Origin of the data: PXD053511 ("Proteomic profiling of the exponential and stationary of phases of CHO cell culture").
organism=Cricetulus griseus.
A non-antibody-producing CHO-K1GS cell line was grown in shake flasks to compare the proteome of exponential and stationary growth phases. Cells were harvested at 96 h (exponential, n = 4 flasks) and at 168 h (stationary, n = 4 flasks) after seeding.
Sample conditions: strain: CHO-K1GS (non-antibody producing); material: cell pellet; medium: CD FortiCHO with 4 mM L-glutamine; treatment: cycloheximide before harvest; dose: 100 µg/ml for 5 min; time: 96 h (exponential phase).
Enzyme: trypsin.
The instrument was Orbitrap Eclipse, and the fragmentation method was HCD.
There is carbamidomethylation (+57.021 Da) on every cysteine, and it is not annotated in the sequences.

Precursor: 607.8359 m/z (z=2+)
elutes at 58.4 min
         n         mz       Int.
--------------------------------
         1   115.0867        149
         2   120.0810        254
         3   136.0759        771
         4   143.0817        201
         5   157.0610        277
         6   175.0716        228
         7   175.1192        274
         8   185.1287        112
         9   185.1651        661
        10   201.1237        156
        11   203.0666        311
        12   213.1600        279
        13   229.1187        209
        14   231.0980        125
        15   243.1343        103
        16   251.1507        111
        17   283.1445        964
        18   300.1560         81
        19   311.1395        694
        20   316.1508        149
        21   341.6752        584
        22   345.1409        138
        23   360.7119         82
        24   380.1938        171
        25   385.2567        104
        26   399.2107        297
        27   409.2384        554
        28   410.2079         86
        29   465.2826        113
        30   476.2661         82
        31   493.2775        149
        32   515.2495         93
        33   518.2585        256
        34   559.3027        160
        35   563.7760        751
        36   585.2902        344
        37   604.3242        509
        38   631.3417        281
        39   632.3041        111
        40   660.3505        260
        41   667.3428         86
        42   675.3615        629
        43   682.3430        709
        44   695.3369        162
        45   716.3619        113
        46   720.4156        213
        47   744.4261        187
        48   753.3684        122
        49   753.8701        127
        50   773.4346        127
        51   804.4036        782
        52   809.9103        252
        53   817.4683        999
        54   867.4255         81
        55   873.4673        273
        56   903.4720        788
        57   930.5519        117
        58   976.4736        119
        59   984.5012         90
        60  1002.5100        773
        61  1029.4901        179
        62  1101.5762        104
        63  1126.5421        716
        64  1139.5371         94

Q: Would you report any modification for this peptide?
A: No, nothing to report.

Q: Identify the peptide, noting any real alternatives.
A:
* LVEELINAGEK [0.99]

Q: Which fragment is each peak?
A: 185.1651 (a(2)) | 213.1600 (b(2)) | 316.1508 (y(3)-NH3) | 518.2585 (y(5)) | 631.3417 (y(6)) | 744.4261 (y(7)) | 873.4673 (y(8)) | 984.5012 (y(9)-H2O) | 1002.5100 (y(9)) | 1101.5762 (y(10))
Probable co-eluting peptide: YFVEAGAMAVR, charge 2, m/z 607.31; its peaks: 175.1192 (y(1)) | 311.1395 (b(2)) | 410.2079 (b(3)) | 476.2661 (y(4)) | 604.3242 (y(6)) | 675.3615 (y(7)) | 804.4036 (y(8)) | 903.4720 (y(9))